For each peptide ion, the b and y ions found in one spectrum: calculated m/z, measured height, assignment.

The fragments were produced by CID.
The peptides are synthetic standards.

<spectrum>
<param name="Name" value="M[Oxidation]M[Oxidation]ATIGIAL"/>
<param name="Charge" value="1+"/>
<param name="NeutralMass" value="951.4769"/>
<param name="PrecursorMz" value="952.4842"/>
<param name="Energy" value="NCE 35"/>
<mz>295.08 366.12 373.24 467.16 486.33 580.25 587.38 637.27 658.41 750.35 805.45 821.39</mz>
<RelativeIntensity>5 8 1 14 3 26 9 18 10 100 1 84</RelativeIntensity>
<ann>"b2" "b3" "y4" "b4" "y5" "b5" "y6" "b6" "y7" "b7" "y8" "b8"</ann>
</spectrum>

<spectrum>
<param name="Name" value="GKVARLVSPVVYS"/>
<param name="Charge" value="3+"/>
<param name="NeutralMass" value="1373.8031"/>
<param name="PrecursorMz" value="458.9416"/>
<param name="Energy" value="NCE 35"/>
<mz>143.10 186.12 256.67 269.11 285.19 313.21 356.23 362.75 368.18 406.26 454.79 504.32 510.30 512.33 553.86 564.30 595.35 625.41 635.39 651.33 659.40 724.48 750.40 811.51 908.57 1007.64 1106.70</mz>
<RelativeIntensity>1 2 1 20 1 1 1 3 2 2 1 17 1 1 100 1 1 1 85 1 1 1 1 1 1 1 1</RelativeIntensity>
<ann>"b3²⁺" "b2" "b5²⁺" "y2" "b3" "b6²⁺" "b4" "b7²⁺" "y3" "b8²⁺" "b9²⁺" "b10²⁺" "y9²⁺" "b5" "b11²⁺" "y5" "y11²⁺" "b6" "b12²⁺" "y6" "y12²⁺" "b7" "y7" "b8" "b9" "b10" "b11"</ann>
</spectrum>

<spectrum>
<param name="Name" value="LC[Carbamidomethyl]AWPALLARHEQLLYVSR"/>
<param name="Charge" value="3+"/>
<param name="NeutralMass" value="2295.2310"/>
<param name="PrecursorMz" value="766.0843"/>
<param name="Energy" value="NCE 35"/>
<mz>262.15 274.12 319.19 345.16 361.22 375.73 504.28 524.28 531.24 572.81 628.29 637.37 645.35 650.86 686.38 699.33 709.87 742.92 750.45 773.90 799.46 812.41 830.44 834.98 878.51 883.51 886.99 925.50 968.52 976.55 996.53 1007.55 1012.07 1018.05 1061.57 1092.08 1144.61 1152.63 1289.69 1300.71 1418.74</mz>
<RelativeIntensity>1 5 1 7 1 1 2 2 6 1 1 2 1 1 3 1 3 4 2 1 2 1 2 1 2 100 2 1 2 24 1 1 68 2 1 5 1 1 1 1 1</RelativeIntensity>
<ann>"y2" "b2" "y5²⁺" "b3" "y3" "y6²⁺" "y8²⁺" "y4" "b4" "y9²⁺" "b5" "y5" "b11²⁺" "y10²⁺" "y11²⁺" "b6" "b12²⁺" "y12²⁺" "y6" "b13²⁺" "y13²⁺" "b7" "b14²⁺" "y14²⁺" "y7" "y15²⁺" "b15²⁺" "b8" "b16²⁺" "y16²⁺" "b9" "y8" "y17²⁺" "b17²⁺" "b18²⁺" "y18²⁺" "y9" "b10" "b11" "y10" "b12"</ann>
</spectrum>

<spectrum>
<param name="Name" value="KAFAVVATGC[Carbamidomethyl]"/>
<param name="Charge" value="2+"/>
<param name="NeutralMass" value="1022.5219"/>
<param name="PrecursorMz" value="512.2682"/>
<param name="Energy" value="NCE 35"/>
<mz>179.05 200.14 236.07 259.16 308.69 337.12 344.21 347.21 408.15 418.24 423.25 507.22 517.31 606.29 616.38 677.33 687.42 788.47 824.40 845.49 895.43</mz>
<RelativeIntensity>21 2 36 1 1 78 1 7 63 12 1 1 100 10 78 5 38 36 3 21 1</RelativeIntensity>
<ann>"y1" "b2" "y2" "b5²⁺" "b6²⁺" "y3" "b7²⁺" "b3" "y4" "b4" "b9²⁺" "y5" "b5" "y6" "b6" "y7" "b7" "b8" "y8" "b9" "y9"</ann>
</spectrum>

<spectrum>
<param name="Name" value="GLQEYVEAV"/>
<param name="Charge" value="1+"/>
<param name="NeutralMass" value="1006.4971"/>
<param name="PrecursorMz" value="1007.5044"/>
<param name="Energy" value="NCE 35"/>
<mz>299.17 318.17 417.23 428.21 580.30 591.28 690.35 709.34 819.39 837.40 890.43 950.48</mz>
<RelativeIntensity>1 1 1 1 2 8 25 2 33 2 100 1</RelativeIntensity>
<ann>"b3" "y3" "y4" "b4" "y5" "b5" "b6" "y6" "b7" "y7" "b8" "y8"</ann>
</spectrum>

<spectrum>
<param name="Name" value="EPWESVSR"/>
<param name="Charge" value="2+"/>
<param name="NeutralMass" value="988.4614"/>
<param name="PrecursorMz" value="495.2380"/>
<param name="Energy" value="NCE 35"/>
<mz>175.12 227.10 262.15 289.15 361.22 382.19 448.25 542.22 577.29 629.26 728.33 763.37 815.36 860.43</mz>
<RelativeIntensity>15 2 88 22 23 100 80 3 29 1 6 21 5 3</RelativeIntensity>
<ann>"y1" "b2" "y2" "y5²⁺" "y3" "y6²⁺" "y4" "b4" "y5" "b5" "b6" "y6" "b7" "y7"</ann>
</spectrum>

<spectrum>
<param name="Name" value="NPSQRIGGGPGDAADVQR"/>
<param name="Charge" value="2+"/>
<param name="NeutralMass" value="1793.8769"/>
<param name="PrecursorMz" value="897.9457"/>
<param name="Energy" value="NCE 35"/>
<mz>299.14 303.18 402.25 427.19 434.23 493.24 511.26 517.27 550.26 583.29 588.31 604.29 659.35 684.85 696.38 697.33 746.86 748.88 753.40 792.40 810.42 810.89 831.40 840.92 867.44 928.45 964.50 985.47 1021.52 1042.49 1099.51 1136.54 1207.58 1212.60 1278.62 1368.70 1393.65 1492.71 1583.79 1620.77</mz>
<RelativeIntensity>1 1 47 1 1 1 1 3 1 6 2 1 97 2 3 2 1 3 2 47 4 4 1 6 4 5 1 5 2 5 12 100 2 9 3 1 54 2 1 6</RelativeIntensity>
<ann>"b3" "y2" "y3" "b4" "b9²⁺" "y10²⁺" "b11²⁺" "y4" "y12²⁺" "b5" "y5" "b13²⁺" "y6" "y14²⁺" "b6" "b15²⁺" "b16²⁺" "y15²⁺" "b7" "y16²⁺" "b8" "b17²⁺" "y8" "y17²⁺" "b9" "y9" "b10" "y10" "b11" "y11" "y12" "b12" "b13" "y13" "b14" "y14" "b15" "b16" "y16" "b17"</ann>
</spectrum>

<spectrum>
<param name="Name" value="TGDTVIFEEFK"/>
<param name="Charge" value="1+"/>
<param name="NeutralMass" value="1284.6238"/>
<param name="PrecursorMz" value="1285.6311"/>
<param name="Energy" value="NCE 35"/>
<mz>375.15 423.22 474.22 552.27 587.30 699.33 734.37 812.42 863.41 911.49 992.46 1012.53 1127.56 1139.53 1184.58</mz>
<RelativeIntensity>1 5 6 21 12 85 10 65 17 11 34 100 22 19 3</RelativeIntensity>
<ann>"b4" "y3" "b5" "y4" "b6" "y5" "b7" "y6" "b8" "y7" "b9" "y8" "y9" "b10" "y10"</ann>
</spectrum>

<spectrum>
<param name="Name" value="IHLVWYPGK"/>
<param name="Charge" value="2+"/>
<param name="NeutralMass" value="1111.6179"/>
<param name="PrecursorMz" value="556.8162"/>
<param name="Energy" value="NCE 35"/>
<mz>204.13 251.15 301.19 325.67 364.23 375.20 406.73 431.74 455.25 463.30 464.25 483.76 500.27 649.38 650.33 749.40 812.45 862.48 909.50 966.52 999.54</mz>
<RelativeIntensity>2 44 14 1 31 1 1 1 1 11 13 1 44 8 20 39 16 100 1 2 1</RelativeIntensity>
<ann>"y2" "b2" "y3" "y5²⁺" "b3" "y6²⁺" "b6²⁺" "y7²⁺" "b7²⁺" "b4" "y4" "b8²⁺" "y8²⁺" "b5" "y5" "y6" "b6" "y7" "b7" "b8" "y8"</ann>
</spectrum>

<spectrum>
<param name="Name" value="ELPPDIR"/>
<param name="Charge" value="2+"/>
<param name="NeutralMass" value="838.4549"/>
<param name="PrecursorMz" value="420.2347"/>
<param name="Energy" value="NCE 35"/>
<mz>175.12 243.13 288.20 299.17 340.19 355.71 403.23 437.24 500.28 552.27 597.34 665.35 710.42</mz>
<RelativeIntensity>3 6 5 100 1 1 6 1 12 2 17 1 6</RelativeIntensity>
<ann>"y1" "b2" "y2" "y5²⁺" "b3" "y6²⁺" "y3" "b4" "y4" "b5" "y5" "b6" "y6"</ann>
</spectrum>